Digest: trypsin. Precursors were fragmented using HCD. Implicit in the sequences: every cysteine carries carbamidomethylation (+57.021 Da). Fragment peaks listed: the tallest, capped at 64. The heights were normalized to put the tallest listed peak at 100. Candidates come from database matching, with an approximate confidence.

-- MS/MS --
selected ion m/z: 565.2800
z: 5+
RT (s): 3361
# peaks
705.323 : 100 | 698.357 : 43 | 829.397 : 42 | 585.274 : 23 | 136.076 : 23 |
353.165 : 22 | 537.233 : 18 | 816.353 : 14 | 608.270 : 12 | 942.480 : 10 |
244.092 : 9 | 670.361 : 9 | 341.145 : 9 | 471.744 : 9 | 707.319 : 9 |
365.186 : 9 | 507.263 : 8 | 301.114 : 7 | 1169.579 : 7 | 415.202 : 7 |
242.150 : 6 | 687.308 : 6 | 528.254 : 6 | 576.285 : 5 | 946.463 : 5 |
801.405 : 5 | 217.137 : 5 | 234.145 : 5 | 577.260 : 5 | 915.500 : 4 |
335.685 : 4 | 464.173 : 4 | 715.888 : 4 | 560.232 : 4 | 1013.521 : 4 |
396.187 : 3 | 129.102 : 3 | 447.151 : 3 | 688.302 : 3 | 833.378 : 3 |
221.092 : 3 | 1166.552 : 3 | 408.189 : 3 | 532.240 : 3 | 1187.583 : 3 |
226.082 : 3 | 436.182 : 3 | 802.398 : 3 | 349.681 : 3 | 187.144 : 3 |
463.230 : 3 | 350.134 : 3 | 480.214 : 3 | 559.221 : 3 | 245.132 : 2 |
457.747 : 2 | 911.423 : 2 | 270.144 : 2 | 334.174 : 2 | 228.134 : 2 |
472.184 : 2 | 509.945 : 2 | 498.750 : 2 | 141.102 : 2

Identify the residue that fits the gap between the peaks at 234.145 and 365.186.
Measured gap 131.041 versus residue mass 131.040: a match to methionine (M).

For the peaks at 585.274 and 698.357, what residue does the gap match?
The residue mass of leucine or isoleucine (L/I) is 113.084, which matches the gap of 113.083.

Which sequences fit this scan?
NRQEGLMIASSLLNEGYLQPAGDMSK (confidence 99%)

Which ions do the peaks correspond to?
129.102,y1-H2O
136.076,Y immonium
217.137,int(LM-CO)
221.092,int(GY)
226.082,int(NE-H2O)
228.134,int(LN)
234.145,y2
242.150,int(LQ)
244.092,int(NE)
245.132,int(LM)
301.114,int(NEG)
334.174,int(GYL)
341.145,int(PAGD)
349.681,b6 2+
350.134,int(EGY)
353.165,y7 2+
365.186,y3
408.189,y8-H2O 2+
415.202,b7 2+
463.230,b8-NH3 2+
471.744,b8 2+
472.184,int(PAGDM)
480.214,y4
498.750,b9-NH3 2+
507.263,b9 2+
528.254,b4
537.233,y5
559.221,int(PAGDMS)
585.274,b5
608.270,y6
670.361,a6
687.308,y7-H2O
688.302,y7-NH3
698.357,b6
705.323,y7
801.405,a7
816.353,y8-NH3
829.397,b7
833.378,y8
942.480,b8
946.463,y9
1013.521,b9
1166.552,y11
1169.579,b11-H2O
1187.583,b11

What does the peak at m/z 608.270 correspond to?
Ion y6 is the peak at m/z 608.270: the last 6 residues (AGDMSK), charge 1+.

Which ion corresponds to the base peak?
What appears at m/z 705.323 is y7, namely the last 7 residues (PAGDMSK), charge 1+.

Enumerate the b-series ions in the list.
b4, b5, b6, b7, b8, b9 and b11.